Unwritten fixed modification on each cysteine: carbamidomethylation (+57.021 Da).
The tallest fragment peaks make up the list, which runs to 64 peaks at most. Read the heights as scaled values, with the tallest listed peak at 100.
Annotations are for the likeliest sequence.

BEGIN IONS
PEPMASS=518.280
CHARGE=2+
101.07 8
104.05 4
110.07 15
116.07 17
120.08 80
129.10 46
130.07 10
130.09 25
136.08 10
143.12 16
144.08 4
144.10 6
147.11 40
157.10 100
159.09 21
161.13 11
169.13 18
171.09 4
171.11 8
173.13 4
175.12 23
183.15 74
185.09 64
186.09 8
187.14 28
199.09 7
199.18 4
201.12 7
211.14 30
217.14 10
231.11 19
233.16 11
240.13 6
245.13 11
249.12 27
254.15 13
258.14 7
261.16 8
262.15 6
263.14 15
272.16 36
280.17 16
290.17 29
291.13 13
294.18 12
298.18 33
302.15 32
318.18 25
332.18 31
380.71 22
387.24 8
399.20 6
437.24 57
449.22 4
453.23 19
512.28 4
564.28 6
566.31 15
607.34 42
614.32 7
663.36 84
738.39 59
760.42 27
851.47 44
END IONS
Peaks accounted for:
a2: 157.10
immonium F: 120.08
PL-CO internal: 183.15
b2: 185.09
y6: 738.39
y3: 437.24
y1-H2O: 129.10
y7: 851.47
y5: 607.34
y1: 147.11
y2-H2O: 272.16
b3: 298.18
LMG internal: 302.15
PL internal: 211.14
y2: 290.17
y1-NH3: 130.09
GIF internal: 318.18
b3-H2O: 280.17
GI-CO internal: 143.12
FE[Methyl]-CO internal: 263.14
FE[Methyl] internal: 291.13
LM internal: 245.13
IF-CO internal: 233.16
LM-CO internal: 217.14
b2 isotope: 186.09
IF internal: 261.16
GI internal: 171.11
PLMG internal: 399.20
immonium M: 104.05
MGIF internal: 449.22
Peptide: SPLMGIFE[Methyl]K
Confidence: 0.90
Other candidates: n/a
Mods: methylation on E8 | Molecular formula: C48H78N10O13S | Calculated monoisotopic mass: 1034.5471 Da | Matched intensity: 65% | Protein match: Rab GDP dissociation inhibitor (NCU05288, Q7S909) | Precursor neutral mass: 1034.545 Da | Stretches of unproven order: S1-P2, G5-I6

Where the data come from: The material is from Neurospora crassa. Sample details: strain: FGSC 2489; genotype: wild type; medium: Vogel's salts, pre-grown on 2% sucrose; treatment: glucomannodextrins; dose: 2 mM; time: 2 minute. The digesting enzyme was trypsin. The measurements were made on Q Exactive.